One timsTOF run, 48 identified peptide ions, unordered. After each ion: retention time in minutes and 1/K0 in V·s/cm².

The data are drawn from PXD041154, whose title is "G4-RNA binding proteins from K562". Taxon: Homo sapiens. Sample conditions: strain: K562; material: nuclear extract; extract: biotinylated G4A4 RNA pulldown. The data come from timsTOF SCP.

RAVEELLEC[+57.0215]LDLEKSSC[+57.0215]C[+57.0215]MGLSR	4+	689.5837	34.0	0.879
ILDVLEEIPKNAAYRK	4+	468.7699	28.5	0.770
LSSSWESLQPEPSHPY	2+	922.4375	28.8	1.087
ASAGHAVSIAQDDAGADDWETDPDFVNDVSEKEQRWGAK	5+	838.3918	29.5	0.977
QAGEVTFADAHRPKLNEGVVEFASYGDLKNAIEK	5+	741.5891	29.7	1.001
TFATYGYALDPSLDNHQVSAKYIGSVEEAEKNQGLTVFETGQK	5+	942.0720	35.3	1.081
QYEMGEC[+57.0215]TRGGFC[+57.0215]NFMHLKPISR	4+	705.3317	27.5	0.924
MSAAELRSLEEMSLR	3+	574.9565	30.4	0.801
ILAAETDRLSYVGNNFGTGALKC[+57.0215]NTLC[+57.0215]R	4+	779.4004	28.5	0.991
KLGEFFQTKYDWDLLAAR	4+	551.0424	35.6	0.814
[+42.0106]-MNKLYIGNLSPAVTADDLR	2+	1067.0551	37.4	1.229
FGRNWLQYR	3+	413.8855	24.3	0.721
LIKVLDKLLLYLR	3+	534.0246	41.8	0.809
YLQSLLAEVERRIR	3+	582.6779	35.7	0.837
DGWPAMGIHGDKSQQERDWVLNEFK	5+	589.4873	32.4	0.884
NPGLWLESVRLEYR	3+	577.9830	34.5	0.842
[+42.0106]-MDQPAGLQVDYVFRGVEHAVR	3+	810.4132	38.8	0.976
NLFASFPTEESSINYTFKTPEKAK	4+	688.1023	31.5	0.923
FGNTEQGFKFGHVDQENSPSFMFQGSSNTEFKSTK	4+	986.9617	28.2	1.120
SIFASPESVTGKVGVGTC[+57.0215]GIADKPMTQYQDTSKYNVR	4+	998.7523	26.7	1.123
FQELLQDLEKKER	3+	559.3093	24.8	0.839
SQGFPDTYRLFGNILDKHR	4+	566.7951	32.5	0.779
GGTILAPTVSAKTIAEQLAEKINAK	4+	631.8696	36.2	0.909
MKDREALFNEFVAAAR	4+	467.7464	29.9	0.780
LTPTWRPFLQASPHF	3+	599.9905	34.7	0.851
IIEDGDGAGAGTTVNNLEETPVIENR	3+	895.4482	27.1	0.958
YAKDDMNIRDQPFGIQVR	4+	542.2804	24.1	0.853
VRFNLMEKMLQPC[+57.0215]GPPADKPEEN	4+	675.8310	29.7	0.796
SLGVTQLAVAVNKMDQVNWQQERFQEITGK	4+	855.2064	37.8	1.008
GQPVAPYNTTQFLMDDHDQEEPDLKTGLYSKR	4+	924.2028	27.8	1.087
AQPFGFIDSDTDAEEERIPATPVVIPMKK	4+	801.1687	33.1	1.043
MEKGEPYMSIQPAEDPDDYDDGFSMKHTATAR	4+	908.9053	25.0	1.019
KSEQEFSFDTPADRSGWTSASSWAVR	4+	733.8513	30.6	0.973
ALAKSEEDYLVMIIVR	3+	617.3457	39.3	0.875
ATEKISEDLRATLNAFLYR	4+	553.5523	41.2	0.783
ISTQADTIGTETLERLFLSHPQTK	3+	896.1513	37.4	1.105
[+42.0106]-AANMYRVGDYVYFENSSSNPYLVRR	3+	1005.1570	35.2	1.138
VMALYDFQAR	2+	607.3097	29.9	0.907
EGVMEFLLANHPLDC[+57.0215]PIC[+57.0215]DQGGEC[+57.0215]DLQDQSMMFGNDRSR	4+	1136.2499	41.7	0.961
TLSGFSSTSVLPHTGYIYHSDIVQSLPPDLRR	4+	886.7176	32.1	1.063
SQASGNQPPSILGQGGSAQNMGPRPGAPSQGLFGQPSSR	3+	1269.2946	27.5	1.095
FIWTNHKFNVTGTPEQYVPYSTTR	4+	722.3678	29.7	0.979
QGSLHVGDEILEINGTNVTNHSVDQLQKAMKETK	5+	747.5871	30.4	0.951
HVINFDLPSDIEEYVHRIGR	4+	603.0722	38.7	0.848
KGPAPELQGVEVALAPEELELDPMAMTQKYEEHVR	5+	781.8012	38.3	1.006
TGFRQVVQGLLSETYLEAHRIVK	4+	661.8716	41.9	0.856
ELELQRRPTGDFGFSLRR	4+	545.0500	24.2	0.852
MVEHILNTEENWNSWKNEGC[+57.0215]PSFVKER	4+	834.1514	27.8	0.990